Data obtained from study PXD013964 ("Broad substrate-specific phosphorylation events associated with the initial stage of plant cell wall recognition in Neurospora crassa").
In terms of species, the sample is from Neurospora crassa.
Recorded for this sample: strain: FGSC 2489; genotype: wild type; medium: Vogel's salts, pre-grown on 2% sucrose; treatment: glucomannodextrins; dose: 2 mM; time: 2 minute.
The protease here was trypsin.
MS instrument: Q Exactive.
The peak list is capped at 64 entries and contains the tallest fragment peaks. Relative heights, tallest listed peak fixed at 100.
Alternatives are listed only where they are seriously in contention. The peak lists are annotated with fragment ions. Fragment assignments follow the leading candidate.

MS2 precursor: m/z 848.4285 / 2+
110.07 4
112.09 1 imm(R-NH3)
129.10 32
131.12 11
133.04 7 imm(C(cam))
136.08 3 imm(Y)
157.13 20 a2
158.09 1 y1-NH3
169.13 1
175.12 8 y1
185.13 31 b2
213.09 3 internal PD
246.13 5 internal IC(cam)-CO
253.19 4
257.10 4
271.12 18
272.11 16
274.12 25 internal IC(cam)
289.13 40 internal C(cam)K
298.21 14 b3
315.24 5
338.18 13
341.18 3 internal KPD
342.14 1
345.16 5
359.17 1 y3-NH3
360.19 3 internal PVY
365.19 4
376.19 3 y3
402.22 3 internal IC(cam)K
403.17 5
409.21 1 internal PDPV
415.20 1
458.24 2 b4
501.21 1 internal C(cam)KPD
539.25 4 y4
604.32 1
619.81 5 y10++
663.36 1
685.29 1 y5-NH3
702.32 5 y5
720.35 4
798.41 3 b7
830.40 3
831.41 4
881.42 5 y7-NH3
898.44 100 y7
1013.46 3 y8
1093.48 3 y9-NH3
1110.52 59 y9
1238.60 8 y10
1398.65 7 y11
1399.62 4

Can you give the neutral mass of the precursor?
Taking the proton mass 1.00728 off the m/z and then multiplying by 2 gives 1694.842 Da.

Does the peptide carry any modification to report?
Yes, this peptide carries carbamidomethylation on C4.

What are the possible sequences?
AIIC(cam)KPDPVYYSNR
Confidence in the match: 0.99

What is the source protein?
Mitochondrial import receptor subunit tom70 (tom70, P23231), residues 162 to 175.

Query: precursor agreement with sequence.
A theoretical m/z of 848.4298 puts the error at -1.5 ppm.